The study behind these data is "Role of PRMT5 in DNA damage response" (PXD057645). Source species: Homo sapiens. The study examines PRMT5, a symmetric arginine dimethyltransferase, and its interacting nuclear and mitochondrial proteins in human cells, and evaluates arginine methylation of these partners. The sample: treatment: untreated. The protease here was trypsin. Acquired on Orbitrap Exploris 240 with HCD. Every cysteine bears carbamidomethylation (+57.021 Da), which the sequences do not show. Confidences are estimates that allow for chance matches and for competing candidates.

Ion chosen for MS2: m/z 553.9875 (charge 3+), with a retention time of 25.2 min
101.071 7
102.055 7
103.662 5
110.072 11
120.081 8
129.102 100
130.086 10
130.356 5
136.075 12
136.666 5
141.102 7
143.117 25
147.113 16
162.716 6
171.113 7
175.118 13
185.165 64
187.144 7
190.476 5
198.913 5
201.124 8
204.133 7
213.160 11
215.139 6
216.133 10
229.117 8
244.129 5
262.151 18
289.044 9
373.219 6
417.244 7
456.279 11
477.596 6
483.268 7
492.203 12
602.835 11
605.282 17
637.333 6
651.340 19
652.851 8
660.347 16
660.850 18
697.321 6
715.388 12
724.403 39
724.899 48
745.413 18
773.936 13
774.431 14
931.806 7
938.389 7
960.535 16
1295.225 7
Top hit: IVKDLMSKAEKNGVK (99%)
Calculated mass: 1658.9389 Da | Precursor error: +1.0 ppm | Explained intensity: 63% | Bonds covered: 8 of 14 | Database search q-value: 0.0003 | Protein match: Phosphoglycerate kinase 1 (PGK1, P00558) | Location: 265-279
Annotated peaks:
147.113,y(1)
417.244,y(4)
745.413,y(7)
373.219,y(7)(2+)
960.535,y(9)
602.835,y(11)(2+)
660.347,y(12)(2+)
724.403,y(13)(2+)
483.268,y(13)(3+)
773.936,y(14)(2+)
213.160,b(2)
456.279,b(4)
129.102,y(1)-18
130.086,y(1)-17
651.340,y(12)-18(2+)
715.388,y(13)-18(2+)
185.165,a(2)
102.055,E immonium
660.850,y(12)(2+) iso1
724.899,y(13)(2+) iso1
774.431,y(14)(2+) iso1